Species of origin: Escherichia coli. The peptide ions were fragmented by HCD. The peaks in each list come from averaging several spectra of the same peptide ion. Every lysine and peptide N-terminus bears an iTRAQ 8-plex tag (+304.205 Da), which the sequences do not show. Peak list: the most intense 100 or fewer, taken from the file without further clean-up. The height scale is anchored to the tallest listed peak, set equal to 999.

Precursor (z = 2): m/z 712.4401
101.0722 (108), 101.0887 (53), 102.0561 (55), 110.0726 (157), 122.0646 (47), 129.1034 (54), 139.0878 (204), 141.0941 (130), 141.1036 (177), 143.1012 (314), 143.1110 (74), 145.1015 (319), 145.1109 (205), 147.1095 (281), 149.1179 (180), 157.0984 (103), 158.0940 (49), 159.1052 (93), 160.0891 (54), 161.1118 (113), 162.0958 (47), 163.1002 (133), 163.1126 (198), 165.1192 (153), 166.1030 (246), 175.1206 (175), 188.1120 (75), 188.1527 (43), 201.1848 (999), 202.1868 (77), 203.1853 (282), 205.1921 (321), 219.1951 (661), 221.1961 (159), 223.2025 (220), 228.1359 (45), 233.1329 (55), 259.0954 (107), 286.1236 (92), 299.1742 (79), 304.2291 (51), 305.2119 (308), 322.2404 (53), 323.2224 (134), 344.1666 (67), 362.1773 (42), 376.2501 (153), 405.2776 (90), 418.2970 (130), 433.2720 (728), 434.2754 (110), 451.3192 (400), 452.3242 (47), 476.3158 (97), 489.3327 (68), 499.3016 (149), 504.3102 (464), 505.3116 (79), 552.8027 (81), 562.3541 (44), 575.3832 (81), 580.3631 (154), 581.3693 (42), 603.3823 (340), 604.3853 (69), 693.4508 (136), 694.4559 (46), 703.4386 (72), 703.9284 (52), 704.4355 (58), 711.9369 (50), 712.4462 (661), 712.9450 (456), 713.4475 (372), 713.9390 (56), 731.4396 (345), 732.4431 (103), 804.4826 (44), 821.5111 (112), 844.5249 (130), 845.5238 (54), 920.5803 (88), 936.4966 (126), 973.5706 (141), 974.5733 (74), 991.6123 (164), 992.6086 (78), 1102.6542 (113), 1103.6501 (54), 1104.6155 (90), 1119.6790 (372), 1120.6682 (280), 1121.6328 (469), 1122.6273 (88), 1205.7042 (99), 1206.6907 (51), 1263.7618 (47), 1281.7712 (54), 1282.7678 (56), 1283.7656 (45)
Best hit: QAVQIEK [99%]
Elemental formula: C49[13C]14H110N16[15N]2O18
Matched intensity: 40%
Bonds covered: 6 of 6
Source protein: Phosphoenolpyruvate synthase (ppsA, P23538)
Location: 305-311
Protein's organism: Escherichia coli
Peak identities: Q immonium at 101.0722, E immonium at 102.0561, int AVQ at 299.1742, tag ion at 305.2119, a1 at 405.2776, b1 at 433.2720, b1 iso1 at 434.2754, y1 at 451.3192, y1 iso1 at 452.3242, a2 at 476.3158, b2 at 504.3102, b2 iso1 at 505.3116, y2-18 at 562.3541, a3 at 575.3832, y2 at 580.3631, y2 iso1 at 581.3693, b3 at 603.3823, b3 iso1 at 604.3853, y3 at 693.4508, y3 iso1 at 694.4559, precursor-18^2+ at 703.4386, precursor-17^2+ at 703.9284, precursor-17^2+ iso1 at 704.4355, precursor^2+ at 712.4462, precursor^2+ iso1 at 712.9450, precursor^2+ iso2 at 713.4475, precursor^2+ iso3 at 713.9390, b4 at 731.4396, b4 iso1 at 732.4431, y4-17 at 804.4826, y4 at 821.5111, b5 at 844.5249, b5 iso1 at 845.5238, y5 at 920.5803, b6 at 973.5706, b6 iso1 at 974.5733, y6 at 991.6123, y6 iso1 at 992.6086